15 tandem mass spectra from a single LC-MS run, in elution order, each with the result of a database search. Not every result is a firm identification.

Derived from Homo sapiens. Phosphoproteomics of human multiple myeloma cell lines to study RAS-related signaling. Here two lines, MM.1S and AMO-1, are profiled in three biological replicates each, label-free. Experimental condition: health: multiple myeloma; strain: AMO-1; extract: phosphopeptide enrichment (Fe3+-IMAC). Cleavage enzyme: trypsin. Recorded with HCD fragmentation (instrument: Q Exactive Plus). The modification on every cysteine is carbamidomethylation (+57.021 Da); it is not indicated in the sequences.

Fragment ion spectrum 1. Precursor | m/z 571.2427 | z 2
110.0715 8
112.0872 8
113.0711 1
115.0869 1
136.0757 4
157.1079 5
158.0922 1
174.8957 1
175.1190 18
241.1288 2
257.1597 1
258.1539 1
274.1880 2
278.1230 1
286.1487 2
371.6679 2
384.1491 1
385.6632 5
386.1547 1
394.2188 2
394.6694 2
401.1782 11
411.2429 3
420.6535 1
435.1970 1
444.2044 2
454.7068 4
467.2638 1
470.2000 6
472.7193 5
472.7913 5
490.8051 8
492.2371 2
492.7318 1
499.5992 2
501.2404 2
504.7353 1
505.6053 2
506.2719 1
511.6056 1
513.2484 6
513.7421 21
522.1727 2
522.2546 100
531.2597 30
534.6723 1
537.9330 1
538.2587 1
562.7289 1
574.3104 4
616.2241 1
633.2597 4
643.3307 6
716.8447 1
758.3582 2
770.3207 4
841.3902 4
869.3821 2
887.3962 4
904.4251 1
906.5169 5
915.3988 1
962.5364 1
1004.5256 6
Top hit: REDS(+79.97)YHVR
ID confidence: 99%
Ions assigned:
522.2546	p-H3PO4++
175.1190	y1+
401.1782	b3+
112.0872	imm(R-NH3)
110.0715	imm(H)
643.3307	y5-H3PO4+
470.2000	b4-H3PO4+
385.6632	b6-H3PO4++
157.1079	y1-H2O+
136.0757	imm(Y)
574.3104	y4+
633.2597	b5-H3PO4+
770.3207	b6-H3PO4+
887.3962	y7-H3PO4+
411.2429	y3+
274.1880	y2+
758.3582	y6-H3PO4+
394.2188	y3-NH3+
444.2044	y7-H3PO4++
869.3821	b7-H3PO4+
286.1487	b2+
257.1597	y2-NH3+
384.1491	b3-NH3+
435.1970	b7-H3PO4++
258.1539	a2+
158.0922	y1-NH3+
562.7289	p-NH3++

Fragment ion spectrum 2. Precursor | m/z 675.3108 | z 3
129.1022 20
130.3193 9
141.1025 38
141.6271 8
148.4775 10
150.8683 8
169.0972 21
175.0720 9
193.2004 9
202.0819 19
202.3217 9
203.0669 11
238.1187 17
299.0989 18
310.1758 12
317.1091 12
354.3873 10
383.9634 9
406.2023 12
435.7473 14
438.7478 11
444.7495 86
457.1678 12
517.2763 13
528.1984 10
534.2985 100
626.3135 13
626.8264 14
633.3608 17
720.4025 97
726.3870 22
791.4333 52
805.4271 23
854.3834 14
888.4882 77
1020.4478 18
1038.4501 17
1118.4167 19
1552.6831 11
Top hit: GGSDGTPRGS(+79.97)PSPASVSSGRK
ID confidence: 60%
Next best: GGSDGTPRGSPS(+79.97)PASVSSGRK (30%)
Ions assigned under the best match:
534.2985	y5+
720.4025	y7+
444.7495	y9++
888.4882	y9+
791.4333	y8+
141.1025	internal-PA-CO
805.4271	y17-H3PO4++
726.3870	y15-H3PO4++
169.0972	internal-PA
129.1022	y1-H2O+
202.0819	b3+
1118.4167	b12-H2O+
299.0989	b4-H2O+
633.3608	y6+
1038.4501	b12-H3PO4+
435.7473	y9-H2O++
854.3834	b10-H3PO4+
517.2763	y5-NH3+
457.1678	b6-H2O+
317.1091	b4+
203.0669	internal-SD
175.0720	internal-SS

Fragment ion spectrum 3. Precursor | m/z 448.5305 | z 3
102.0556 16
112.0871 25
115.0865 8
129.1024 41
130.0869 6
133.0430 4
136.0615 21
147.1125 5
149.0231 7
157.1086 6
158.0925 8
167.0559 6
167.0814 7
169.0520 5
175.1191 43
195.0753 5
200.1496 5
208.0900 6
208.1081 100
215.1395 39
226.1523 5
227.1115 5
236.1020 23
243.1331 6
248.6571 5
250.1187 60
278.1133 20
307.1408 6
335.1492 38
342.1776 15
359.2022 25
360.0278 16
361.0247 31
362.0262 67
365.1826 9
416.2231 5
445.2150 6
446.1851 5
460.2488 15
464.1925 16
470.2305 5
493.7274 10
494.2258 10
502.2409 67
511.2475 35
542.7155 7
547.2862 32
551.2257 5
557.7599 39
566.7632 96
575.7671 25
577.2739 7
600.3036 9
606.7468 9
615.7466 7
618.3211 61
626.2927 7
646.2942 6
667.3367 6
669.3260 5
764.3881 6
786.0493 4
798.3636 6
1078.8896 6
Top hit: LENSRS(+79.97)LECR
ID confidence: 70%
Next best: LENS(+79.97)RSLECR (25%)
Ions assigned under the best match:
566.7632	y9-H3PO4++
502.2409	y8-H3PO4++
175.1191	y1+
215.1395	a2+
335.1492	y2+
112.0871	imm(R-NH3)
102.0556	imm(E)
464.1925	y3+
606.7468	y9-H2O++
600.3036	b5+
158.0925	y1-NH3+
577.2739	y4+
542.7155	y8-NH3++
615.7466	y9++
646.2942	y5-H3PO4+
157.1086	y1-H2O+
243.1331	b2+
445.2150	y7-H3PO4++
551.2257	y8++
446.1851	y3-H2O+
669.3260	b6-H3PO4+
133.0430	imm(C(cam))

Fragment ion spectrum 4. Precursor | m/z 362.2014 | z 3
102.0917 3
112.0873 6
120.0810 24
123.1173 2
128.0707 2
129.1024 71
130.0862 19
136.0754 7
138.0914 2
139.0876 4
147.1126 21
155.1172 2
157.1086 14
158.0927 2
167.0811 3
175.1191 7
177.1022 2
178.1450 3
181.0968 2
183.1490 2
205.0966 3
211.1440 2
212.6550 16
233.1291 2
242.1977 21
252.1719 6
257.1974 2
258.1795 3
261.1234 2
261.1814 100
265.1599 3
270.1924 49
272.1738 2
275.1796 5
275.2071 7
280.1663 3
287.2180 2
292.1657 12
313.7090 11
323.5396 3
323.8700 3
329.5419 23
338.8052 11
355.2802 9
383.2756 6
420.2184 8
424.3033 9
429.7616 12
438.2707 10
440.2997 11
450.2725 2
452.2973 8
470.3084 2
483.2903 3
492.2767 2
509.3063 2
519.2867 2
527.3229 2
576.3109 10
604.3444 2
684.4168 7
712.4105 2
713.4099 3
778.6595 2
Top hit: RLIS(+79.97)PYKK
ID confidence: 98%
Ions assigned:
129.1024	y1-H2O+
270.1924	b2+
329.5419	p-H3PO4+++
242.1977	a2+
147.1126	y1+
130.0862	y1-NH3+
438.2707	y3+
355.2802	a3+
452.2973	b4-H3PO4+
275.2071	y2+
136.0754	imm(Y)
112.0873	imm(R-NH3)
383.2756	b3+
275.1796	b5-H3PO4++
258.1795	y2-NH3+
712.4105	b6-H3PO4+
257.1974	y2-H2O+
604.3444	y5-H3PO4+

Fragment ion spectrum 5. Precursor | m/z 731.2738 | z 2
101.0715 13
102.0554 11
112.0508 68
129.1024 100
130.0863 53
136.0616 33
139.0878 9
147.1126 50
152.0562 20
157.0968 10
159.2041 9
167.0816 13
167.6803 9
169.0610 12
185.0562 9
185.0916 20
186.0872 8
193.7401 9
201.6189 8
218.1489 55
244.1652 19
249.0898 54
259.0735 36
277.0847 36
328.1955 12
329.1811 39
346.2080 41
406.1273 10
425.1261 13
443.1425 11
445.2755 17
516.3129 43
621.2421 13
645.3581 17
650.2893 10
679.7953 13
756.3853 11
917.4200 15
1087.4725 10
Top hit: M(+15.99)EES(+79.97)DEEAVQAK
ID confidence: 99%
Ions assigned:
129.1024	y1-H2O+
218.1489	y2+
249.0898	a2+
130.0863	y1-NH3+
147.1126	y1+
516.3129	y5+
346.2080	y3+
329.1811	y3-NH3+
277.0847	b2+
259.0735	b2-H2O+
445.2755	y4+
645.3581	y6+
101.0715	imm(Q)
328.1955	y3-H2O+
756.3853	y7-H2O+
102.0554	imm(E)
406.1273	b3+

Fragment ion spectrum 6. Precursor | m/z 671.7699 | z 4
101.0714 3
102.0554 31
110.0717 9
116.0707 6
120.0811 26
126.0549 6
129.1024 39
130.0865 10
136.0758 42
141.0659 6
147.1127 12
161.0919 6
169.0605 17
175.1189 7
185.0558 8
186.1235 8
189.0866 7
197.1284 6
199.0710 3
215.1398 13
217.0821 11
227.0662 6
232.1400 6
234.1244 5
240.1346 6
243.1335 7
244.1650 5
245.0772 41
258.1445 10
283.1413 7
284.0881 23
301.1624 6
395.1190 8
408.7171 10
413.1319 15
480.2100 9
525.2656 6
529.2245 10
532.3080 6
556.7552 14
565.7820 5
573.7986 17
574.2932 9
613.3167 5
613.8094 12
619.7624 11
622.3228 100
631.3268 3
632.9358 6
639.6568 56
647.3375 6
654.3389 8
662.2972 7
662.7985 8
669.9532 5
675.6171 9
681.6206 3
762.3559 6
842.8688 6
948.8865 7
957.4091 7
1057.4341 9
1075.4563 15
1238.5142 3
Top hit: EGDELEDNGKNFYES(+79.97)DDDQKEK
ID confidence: 90%
Ions assigned:
136.0758	imm(Y)
129.1024	y1-H2O+
102.0554	a1+
120.0811	imm(F)
284.0881	b3-H2O+
169.0605	b2-H2O+
413.1319	b4-H2O+
1075.4563	y9-H3PO4+
147.1127	y1+
619.7624	y10-H3PO4++
258.1445	y2-H2O+
130.0865	y1-NH3+
957.4091	y16-H3PO4++
948.8865	y15++
842.8688	y14-H3PO4++
762.3559	y6+
647.3375	y5+
532.3080	y4+
632.9358	y15+++
101.0714	imm(Q)
1238.5142	y10-H3PO4+

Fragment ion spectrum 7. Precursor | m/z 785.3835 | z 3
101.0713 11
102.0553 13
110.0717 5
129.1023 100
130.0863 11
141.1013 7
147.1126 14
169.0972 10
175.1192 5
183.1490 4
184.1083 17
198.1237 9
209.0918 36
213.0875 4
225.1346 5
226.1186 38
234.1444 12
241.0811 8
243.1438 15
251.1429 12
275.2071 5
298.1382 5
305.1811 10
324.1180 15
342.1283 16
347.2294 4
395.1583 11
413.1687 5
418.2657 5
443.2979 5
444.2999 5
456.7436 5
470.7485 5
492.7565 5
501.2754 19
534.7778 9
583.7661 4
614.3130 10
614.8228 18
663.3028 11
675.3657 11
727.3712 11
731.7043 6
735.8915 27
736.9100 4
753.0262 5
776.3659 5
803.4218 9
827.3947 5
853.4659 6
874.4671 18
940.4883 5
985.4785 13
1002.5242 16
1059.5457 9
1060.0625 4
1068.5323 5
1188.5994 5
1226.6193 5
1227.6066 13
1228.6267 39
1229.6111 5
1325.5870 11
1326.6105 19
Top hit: S(+79.97)RKQSEELQSVQAQEGALGTK
ID confidence: 80%
Next best: SRKQS(+79.97)EELQSVQAQEGALGTK (15%)
Ions assigned under the best match:
129.1023	y1-H2O+
874.4671	y9+
1002.5242	y10+
147.1126	y1+
102.0553	imm(E)
985.4785	y10-NH3+
675.3657	y7+
130.0863	y1-NH3+
727.3712	b13-H3PO4++
101.0713	imm(Q)
305.1811	y3+
534.7778	b9-H3PO4++
803.4218	y8+
776.3659	b13++
470.7485	b8-H3PO4++
940.4883	b8-H3PO4+
1188.5994	y12+
418.2657	y4+
827.3947	b7-H3PO4+
1068.5323	b9-H3PO4+
492.7565	y10-H2O++
583.7661	b9++

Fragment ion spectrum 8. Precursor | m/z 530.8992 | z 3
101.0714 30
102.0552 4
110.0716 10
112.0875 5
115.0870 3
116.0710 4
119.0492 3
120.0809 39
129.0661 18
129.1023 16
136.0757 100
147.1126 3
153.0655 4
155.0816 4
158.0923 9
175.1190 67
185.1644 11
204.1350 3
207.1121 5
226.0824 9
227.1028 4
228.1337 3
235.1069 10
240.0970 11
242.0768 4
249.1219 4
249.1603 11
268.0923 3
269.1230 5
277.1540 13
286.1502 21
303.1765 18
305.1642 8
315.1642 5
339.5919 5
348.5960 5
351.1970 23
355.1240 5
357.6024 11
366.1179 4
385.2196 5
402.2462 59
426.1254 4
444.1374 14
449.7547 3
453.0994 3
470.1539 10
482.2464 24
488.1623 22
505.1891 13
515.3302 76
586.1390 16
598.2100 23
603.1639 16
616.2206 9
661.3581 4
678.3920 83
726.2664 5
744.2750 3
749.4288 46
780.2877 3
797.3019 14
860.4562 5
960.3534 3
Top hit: TS(+79.97)DSDQQAYLVQR
ID confidence: 50%
Next best: TSDS(+79.97)DQQAYLVQR (30%); T(+79.97)SDSDQQAYLVQR (20%)
Ions assigned under the best match:
136.0757	imm(Y)
678.3920	y5+
515.3302	y4+
175.1190	y1+
402.2462	y3+
749.4288	y6+
101.0714	imm(Q)
488.1623	b5-H3PO4+
286.1502	y2-NH3+
303.1765	y2+
586.1390	b5+
277.1540	internal-YL
249.1603	internal-YL-CO
235.1069	internal-AY
158.0923	y1-NH3+
616.2206	b6-H3PO4+
112.0875	imm(R-NH3)
860.4562	y7-NH3+
207.1121	internal-AY-CO
385.2196	y3-NH3+
453.0994	b4-H2O+
744.2750	b7-H3PO4+
228.1337	internal-VQ

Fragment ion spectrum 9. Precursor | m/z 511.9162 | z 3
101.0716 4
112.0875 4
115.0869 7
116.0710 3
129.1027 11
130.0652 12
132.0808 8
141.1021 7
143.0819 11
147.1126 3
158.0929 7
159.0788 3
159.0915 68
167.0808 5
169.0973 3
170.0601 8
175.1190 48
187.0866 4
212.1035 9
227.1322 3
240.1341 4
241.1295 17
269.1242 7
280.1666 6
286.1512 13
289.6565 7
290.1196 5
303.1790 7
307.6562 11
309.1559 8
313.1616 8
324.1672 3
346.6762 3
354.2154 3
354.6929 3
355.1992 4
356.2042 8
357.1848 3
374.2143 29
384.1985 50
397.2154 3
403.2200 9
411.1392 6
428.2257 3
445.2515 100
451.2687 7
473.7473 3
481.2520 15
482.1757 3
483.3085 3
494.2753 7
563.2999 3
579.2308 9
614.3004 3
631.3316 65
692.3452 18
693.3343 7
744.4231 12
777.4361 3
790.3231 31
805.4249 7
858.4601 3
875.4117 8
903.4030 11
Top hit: SRS(+79.97)APPNLWAAQR
ID confidence: 50%
Next best: S(+79.97)RSAPPNLWAAQR (50%)
Ions assigned under the best match:
445.2515	y4+
159.0915	imm(W)
631.3316	y5+
384.1985	b4-H3PO4+
175.1190	y1+
790.3231	b7+
374.2143	y3+
692.3452	b7-H3PO4+
241.1295	b5-H3PO4++
481.2520	b5-H3PO4+
286.1512	y2-NH3+
744.4231	y6+
307.6562	y5-NH3++
903.4030	b8+
143.0819	internal-AA
212.1035	internal-PN
403.2200	b8-H3PO4++
579.2308	b5+
875.4117	a8+
309.1559	internal-PPN
356.2042	y3-H2O+
313.1616	b3-H3PO4+
289.6565	b6-H3PO4++
303.1790	y2+
805.4249	b8-H3PO4+
141.1021	internal-AP-CO
158.0929	y1-NH3+
115.0869	internal-AA-CO
411.1392	b3+
290.1196	b5++
112.0875	imm(R-NH3)
101.0716	imm(Q)
346.6762	b7-H3PO4++
482.1757	b4+
428.2257	y4-NH3+
169.0973	internal-AP
858.4601	y7+
614.3004	y5-NH3+
357.1848	y3-NH3+

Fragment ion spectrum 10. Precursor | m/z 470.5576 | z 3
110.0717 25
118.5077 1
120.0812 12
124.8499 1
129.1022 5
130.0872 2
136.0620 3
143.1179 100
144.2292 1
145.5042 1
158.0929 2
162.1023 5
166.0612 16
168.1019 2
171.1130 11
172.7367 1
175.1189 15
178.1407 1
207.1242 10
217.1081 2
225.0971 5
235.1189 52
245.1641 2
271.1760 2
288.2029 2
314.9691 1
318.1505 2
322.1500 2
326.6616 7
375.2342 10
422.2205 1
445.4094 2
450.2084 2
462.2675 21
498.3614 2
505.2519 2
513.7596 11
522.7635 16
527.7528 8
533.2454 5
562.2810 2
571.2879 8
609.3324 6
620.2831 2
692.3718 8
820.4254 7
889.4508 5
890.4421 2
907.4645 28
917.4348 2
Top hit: GIPHSQT(+79.97)FSSIR
ID confidence: 95%
Next best: GIPHS(+79.97)QTFSSIR (5%)
Ions assigned under the best match:
143.1179	a2+
235.1189	internal-PH
907.4645	y8-H3PO4+
110.0717	imm(H)
462.2675	y4+
522.7635	y9-H3PO4++
175.1189	y1+
120.0812	imm(F)
171.1130	b2+
207.1242	internal-PH-CO
375.2342	y3+
692.3718	y6-H3PO4+
571.2879	y10-H3PO4++
820.4254	y7-H3PO4+
609.3324	y5+
225.0971	internal-HS
288.2029	y2+
271.1760	y2-NH3+
620.2831	y10++
450.2084	internal-PHSQ
158.0929	y1-NH3+
322.1500	internal-PHS

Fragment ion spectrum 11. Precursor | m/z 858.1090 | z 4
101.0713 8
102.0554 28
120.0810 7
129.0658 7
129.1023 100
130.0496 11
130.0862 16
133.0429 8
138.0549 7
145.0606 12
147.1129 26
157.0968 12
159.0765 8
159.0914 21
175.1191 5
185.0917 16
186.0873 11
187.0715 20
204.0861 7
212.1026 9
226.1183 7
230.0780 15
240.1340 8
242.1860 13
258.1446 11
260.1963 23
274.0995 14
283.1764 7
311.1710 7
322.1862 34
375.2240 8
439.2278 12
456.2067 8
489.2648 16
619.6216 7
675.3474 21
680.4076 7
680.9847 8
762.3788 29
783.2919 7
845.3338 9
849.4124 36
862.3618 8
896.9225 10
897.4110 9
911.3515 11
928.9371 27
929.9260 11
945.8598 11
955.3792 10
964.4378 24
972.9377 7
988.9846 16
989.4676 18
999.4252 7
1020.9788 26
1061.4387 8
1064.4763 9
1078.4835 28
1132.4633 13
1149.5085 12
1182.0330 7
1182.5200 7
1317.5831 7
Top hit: KES(+79.97)ETQCQTENKYDSVSGEANDSSWNDIK
ID confidence: 80%
Next best: KESET(+79.97)QCQTENKYDSVSGEANDSSWNDIK (15%)
Ions assigned under the best match:
129.1023	y1-H2O+
849.4124	y7+
762.3788	y6+
1078.4835	y9+
102.0554	imm(E)
147.1129	y1+
964.4378	y8+
260.1963	y2+
159.0914	imm(W)
675.3474	y5+
489.2648	y4+
130.0862	y1-NH3+
242.1860	y2-H2O+
1149.5085	y10+
911.3515	b14++
258.1446	b2+
945.8598	b15-H2O++
375.2240	y3+
240.1340	b2-H2O+
101.0713	imm(Q)
456.2067	b4-H3PO4+
133.0429	imm(C(cam))
783.2919	b6+
1317.5831	y12-H2O+

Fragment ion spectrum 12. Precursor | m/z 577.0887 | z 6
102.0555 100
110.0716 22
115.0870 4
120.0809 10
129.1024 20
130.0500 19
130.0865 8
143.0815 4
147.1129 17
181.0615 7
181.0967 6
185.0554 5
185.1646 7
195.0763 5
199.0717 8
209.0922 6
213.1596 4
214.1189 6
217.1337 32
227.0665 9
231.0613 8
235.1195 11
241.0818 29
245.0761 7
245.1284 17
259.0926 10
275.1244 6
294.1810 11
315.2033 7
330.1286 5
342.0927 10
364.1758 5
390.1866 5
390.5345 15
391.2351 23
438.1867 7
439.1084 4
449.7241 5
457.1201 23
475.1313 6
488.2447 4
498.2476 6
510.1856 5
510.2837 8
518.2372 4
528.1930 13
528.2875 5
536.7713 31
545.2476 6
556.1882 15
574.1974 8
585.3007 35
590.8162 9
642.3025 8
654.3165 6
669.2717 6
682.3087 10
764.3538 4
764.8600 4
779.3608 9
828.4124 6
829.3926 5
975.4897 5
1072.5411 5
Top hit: EDDDVIVNKPHVS(+79.97)DEEEEEPPFYHHPFK
ID confidence: 90%
Ions assigned:
102.0555	a1+
585.3007	y9++
217.1337	internal-PF-CO
536.7713	y8++
241.0818	internal-EE-H2O
391.2351	y3+
457.1201	b4-H2O+
110.0716	imm(H)
129.1024	y1-H2O+
245.1284	internal-PF
147.1129	y1+
556.1882	b5-H2O+
390.5345	y9+++
235.1195	internal-PH
294.1810	y2+
342.0927	b3-H2O+
682.3087	internal-PFYHH
259.0926	internal-EE
120.0809	imm(F)
227.0665	b2-H2O+
779.3608	internal-PPFYHH
642.3025	internal-PPFYH
510.2837	y4-H2O+
130.0865	y1-NH3+
574.1974	b5+
231.0613	internal-DD
245.0761	b2+
438.1867	internal-YHH
185.1646	internal-VI-CO
275.1244	internal-HH
545.2476	internal-PFYH
475.1313	b4+
669.2717	b6-H2O+
828.4124	y6+
214.1189	internal-VN
528.2875	y4+
975.4897	y7+
1072.5411	y8+
330.1286	internal-DDV
213.1596	internal-VI
488.2447	y7++

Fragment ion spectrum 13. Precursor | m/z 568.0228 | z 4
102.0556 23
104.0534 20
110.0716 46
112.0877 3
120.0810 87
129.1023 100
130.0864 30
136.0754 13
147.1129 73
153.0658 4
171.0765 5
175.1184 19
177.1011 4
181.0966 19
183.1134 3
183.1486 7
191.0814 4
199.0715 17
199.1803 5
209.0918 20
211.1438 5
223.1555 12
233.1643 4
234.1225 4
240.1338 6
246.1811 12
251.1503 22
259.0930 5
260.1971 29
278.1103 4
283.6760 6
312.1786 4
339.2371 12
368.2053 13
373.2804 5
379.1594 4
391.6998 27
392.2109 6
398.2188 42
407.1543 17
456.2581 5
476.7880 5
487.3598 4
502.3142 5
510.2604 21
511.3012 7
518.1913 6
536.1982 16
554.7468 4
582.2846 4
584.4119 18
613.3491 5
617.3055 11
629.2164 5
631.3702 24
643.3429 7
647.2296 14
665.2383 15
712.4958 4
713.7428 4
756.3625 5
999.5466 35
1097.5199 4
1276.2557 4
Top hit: FLHIMEDDS(+79.97)MEEKPLKVK
ID confidence: 90%
Ions assigned:
129.1023	y1-H2O+
120.0810	imm(F)
147.1129	y1+
110.0716	imm(H)
398.2188	b3+
130.0864	y1-NH3+
102.0556	imm(E)
104.0534	imm(M)
584.4119	y5+
339.2371	internal-KPL
246.1811	y2+
643.3429	y11-H3PO4++
511.3012	b4+
233.1643	a2+
487.3598	y4+

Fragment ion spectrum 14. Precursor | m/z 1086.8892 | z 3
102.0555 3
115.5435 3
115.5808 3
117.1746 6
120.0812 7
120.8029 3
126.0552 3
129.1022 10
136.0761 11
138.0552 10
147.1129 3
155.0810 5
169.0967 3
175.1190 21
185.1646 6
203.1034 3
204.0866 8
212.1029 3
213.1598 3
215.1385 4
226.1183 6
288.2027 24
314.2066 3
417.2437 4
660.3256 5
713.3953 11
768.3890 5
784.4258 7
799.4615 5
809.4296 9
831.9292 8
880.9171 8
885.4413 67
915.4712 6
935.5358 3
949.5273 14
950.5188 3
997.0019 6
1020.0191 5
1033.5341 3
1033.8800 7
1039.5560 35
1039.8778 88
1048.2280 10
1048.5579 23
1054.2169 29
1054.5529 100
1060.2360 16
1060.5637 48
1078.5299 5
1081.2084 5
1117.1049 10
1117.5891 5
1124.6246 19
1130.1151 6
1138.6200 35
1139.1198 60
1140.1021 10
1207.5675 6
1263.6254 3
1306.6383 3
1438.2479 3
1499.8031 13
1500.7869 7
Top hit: VLTLSERPLDFLDLERPPTT(+79.97)PQNEEIR
ID confidence: 85%
Ions assigned:
1054.5529	p-H3PO4+++ isotope
885.4413	y7+
1139.1198	b20-H3PO4++ isotope
1138.6200	b20-H3PO4++
1054.2169	p-H3PO4+++
288.2027	y2+
175.1190	y1+
1124.6246	b10+
949.5273	b16++
1499.8031	b13+
120.0812	imm(F)
185.1646	a2+
799.4615	b7+
1081.2084	p-NH3+++
660.3256	y5+
417.2437	y3+
102.0555	imm(E)
314.2066	b3+
1263.6254	y11-H3PO4+
213.1598	b2+

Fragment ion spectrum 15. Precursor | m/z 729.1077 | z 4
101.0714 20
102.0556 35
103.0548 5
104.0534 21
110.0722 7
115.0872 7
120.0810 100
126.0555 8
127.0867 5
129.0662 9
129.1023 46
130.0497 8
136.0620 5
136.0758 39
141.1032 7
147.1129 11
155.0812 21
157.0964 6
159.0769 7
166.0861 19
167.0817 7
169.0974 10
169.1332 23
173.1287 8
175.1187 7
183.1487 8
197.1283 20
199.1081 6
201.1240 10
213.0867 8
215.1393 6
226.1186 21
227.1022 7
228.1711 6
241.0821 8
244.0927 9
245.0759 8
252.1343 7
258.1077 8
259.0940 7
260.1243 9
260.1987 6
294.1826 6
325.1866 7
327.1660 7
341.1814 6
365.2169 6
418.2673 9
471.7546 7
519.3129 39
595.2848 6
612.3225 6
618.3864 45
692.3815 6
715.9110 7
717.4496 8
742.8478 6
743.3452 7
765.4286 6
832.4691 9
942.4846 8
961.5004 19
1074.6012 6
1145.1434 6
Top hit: GSS(+79.97)LSGTDDGAQEVVKDILEDVVTSAIK
ID confidence: 30%
Next best: GSSLS(+79.97)GTDDGAQEVVKDILEDVVTSAIK (25%); GS(+79.97)SLSGTDDGAQEVVKDILEDVVTSAIK (25%); GSSLSGT(+79.97)DDGAQEVVKDILEDVVTSAIK (10%)
Ions assigned under the best match:
129.1023	y1-H2O+
618.3864	y6+
519.3129	y5+
102.0556	imm(E)
101.0714	imm(Q)
147.1129	y1+
201.1240	y4-NH3++
418.2673	y4+
832.4691	y8+
717.4496	y7+
715.9110	y13++
327.1660	b4-H3PO4+
765.4286	y14++
1074.6012	y10+
260.1987	y2+